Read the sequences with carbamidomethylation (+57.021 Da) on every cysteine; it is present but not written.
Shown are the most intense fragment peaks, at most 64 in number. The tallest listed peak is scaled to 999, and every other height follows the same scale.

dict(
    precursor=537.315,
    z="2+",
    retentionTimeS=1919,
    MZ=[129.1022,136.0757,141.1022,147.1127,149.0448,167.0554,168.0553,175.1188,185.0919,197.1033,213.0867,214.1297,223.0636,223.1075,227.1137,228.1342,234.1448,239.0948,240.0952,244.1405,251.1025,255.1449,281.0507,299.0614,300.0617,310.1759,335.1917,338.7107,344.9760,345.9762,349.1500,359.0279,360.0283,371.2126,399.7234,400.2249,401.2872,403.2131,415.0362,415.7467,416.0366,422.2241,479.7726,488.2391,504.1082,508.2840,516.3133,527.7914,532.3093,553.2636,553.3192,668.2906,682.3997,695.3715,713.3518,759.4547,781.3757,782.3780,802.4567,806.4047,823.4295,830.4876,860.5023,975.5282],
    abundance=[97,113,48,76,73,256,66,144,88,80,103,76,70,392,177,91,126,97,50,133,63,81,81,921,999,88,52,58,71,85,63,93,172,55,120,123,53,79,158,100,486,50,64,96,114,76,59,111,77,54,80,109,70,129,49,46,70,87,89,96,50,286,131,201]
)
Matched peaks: y8 (830.49), b2-NH3 (227.11), y1 (175.12), b2 (244.14), y8^2 (415.75), b8 (802.46), y2-NH3 (255.14), y6^2 (338.71)
Leading candidate: SRPGPPPLPR - 0.90
PTMs: none; Molecular formula: C48H80N16O12; Monoisotopic mass: 1072.6142 Da; Taxon: Phaffia rhodozyma; Neutral mass: 1072.615 Da; Stretches of unproven order: S1-R2, P3-G4, P5-L8

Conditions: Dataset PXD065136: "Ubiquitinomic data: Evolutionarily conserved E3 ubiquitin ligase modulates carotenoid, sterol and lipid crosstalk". Taxonomy: Phaffia rhodozyma. Sample details: strain: CBS 6938; material: cells; time: 12 h culture; extract: K-ε-GG ubiquitin remnant peptide enrichment. Digestion of the proteins employed trypsin. For these measurements the instrument was Q Exactive HF-X and fragmentation was done by HCD.